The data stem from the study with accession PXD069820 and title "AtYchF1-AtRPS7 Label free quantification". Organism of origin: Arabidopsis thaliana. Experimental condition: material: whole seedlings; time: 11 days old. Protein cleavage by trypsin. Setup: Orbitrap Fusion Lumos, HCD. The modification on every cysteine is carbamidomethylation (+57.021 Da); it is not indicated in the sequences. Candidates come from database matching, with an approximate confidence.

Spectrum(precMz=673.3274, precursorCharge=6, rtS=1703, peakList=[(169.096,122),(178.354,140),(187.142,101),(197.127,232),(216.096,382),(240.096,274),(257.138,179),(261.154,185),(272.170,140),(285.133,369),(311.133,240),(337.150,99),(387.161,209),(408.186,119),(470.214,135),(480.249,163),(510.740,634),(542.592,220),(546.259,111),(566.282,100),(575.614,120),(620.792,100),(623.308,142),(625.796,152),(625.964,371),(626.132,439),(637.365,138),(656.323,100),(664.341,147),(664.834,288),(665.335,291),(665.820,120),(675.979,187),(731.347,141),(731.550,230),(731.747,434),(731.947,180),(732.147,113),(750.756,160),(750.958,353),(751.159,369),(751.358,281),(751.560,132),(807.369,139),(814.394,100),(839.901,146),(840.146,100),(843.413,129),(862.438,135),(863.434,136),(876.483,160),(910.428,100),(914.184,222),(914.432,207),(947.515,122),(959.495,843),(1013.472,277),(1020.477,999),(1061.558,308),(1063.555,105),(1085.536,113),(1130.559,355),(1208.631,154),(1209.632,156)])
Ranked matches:
1. LTAPPAEPAARPEASAHENVPNSSHVDVEDDGHSIYVR | low, 60%
Labelled peaks:
626.132 → y35^6+2i
625.964 → y35^6+i
1013.472 → y18^2
197.127 → b2-H2O
675.979 → y18^3
625.796 → y35^6
637.365 → y5
187.142 → a2